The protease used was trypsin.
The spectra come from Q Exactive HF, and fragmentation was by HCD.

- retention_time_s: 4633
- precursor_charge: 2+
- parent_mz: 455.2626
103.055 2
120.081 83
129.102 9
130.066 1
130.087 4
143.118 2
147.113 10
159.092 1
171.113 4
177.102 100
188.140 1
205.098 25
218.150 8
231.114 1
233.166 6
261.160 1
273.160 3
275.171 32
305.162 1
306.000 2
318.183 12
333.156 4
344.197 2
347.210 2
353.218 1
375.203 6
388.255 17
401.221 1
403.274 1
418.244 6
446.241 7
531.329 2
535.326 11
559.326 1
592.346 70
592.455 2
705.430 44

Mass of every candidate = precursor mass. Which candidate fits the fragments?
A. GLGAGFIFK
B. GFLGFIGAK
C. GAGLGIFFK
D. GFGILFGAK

Option B: GFLGFIGAK.

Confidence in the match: confident
Peak labels:
147.113 y1+ +K
218.150 y2+ +A
275.171 y3+ +G
388.255 y4+ +I
535.326 y5+ +F
592.346 y6+ +G
705.430 y7+ +L
353.218 y7++
205.098 b2+ +GF
318.183 b3+ +L
375.203 b4+ +G
129.102 y1-H2O+
130.087 y1-NH3+
418.244 y8-NH3++
177.102 a2+
347.210 a4+
143.118 internal-LG-CO
171.113 internal-LG
233.166 internal-FL-CO
261.160 internal-FL
120.081 imm. F